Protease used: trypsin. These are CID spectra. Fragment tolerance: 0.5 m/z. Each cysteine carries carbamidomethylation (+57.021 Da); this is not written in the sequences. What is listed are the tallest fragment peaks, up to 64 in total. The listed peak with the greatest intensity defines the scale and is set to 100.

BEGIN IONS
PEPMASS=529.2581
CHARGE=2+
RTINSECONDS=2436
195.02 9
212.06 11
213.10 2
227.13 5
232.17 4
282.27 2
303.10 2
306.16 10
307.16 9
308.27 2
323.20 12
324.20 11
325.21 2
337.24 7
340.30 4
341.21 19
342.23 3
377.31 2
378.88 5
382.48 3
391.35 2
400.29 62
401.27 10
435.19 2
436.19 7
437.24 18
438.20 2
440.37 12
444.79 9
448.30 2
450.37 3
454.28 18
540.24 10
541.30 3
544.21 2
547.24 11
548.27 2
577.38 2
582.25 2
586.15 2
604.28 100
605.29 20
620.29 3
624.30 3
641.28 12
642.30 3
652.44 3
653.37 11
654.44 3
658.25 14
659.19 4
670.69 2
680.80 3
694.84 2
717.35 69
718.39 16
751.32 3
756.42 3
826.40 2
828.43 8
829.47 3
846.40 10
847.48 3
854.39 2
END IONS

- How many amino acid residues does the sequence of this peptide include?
  10 residues in total.

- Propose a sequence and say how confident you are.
  NPELGM[Oxidation]PAGR
Confidence in the match: very high, 99%

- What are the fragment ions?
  [(195.02, "b2-NH3+"), (212.06, "b2+"), (232.17, "y2+"), (303.10, "y3+"), (323.20, "b3-H2O+"), (341.21, "b3+"), (400.29, "y4+"), (401.27, "y4+ isotope"), (436.19, "b4-H2O+"), (437.24, "b4-NH3+"), (438.20, "b4-NH3+ isotope"), (454.28, "b4+"), (547.24, "y5+"), (548.27, "y5+ isotope"), (604.28, "y6+"), (605.29, "y6+ isotope"), (641.28, "b6-NH3+"), (642.30, "b6-NH3+ isotope"), (658.25, "b6+"), (659.19, "b6+ isotope"), (717.35, "y7+"), (718.39, "y7+ isotope"), (826.40, "b8+"), (828.43, "y8-H2O+"), (846.40, "y8+"), (847.48, "y8+ isotope")]

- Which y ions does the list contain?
  y2, y3, y4, y5, y6, y7 and y8.